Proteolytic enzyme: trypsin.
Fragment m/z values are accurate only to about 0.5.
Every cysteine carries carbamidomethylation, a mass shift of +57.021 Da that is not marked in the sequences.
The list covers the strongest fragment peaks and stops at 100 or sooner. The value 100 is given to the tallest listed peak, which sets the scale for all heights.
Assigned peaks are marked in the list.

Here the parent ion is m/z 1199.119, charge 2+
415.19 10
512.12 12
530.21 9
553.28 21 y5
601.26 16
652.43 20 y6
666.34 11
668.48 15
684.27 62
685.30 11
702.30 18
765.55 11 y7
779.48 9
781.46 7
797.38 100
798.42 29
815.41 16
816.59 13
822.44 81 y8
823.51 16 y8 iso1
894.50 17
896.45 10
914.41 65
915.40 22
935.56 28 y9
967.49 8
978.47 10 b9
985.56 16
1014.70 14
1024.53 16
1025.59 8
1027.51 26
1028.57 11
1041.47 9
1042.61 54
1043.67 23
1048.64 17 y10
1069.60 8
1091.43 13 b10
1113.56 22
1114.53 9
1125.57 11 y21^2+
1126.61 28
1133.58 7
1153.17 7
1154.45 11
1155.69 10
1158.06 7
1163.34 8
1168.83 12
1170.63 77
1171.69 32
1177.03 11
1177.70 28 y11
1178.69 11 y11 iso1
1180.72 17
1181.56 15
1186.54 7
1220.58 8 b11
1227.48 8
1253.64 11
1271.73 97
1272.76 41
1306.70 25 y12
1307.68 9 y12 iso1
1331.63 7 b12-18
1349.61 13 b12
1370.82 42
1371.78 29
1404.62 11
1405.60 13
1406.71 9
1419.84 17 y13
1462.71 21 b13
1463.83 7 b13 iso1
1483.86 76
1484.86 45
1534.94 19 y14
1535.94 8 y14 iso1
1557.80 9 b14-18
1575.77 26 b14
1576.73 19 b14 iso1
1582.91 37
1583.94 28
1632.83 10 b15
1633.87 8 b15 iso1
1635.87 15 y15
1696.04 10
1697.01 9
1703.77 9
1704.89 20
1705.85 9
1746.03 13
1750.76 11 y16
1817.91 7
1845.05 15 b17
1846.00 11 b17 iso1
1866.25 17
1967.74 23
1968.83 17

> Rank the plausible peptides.
* FGLITDDTDLEELIGLVYSVGK: confident, 99%

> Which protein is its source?
Pyridoxal-dependent decarboxylase domain-containing protein 1 (A0A8W8LPS6), residues 698 to 719; the same sequence is also encoded elsewhere (other genes: 1).

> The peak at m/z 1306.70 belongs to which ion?
The peak at m/z 1306.70 is y12: the last 12 residues (EELIGLVYSVGK), charge 1+.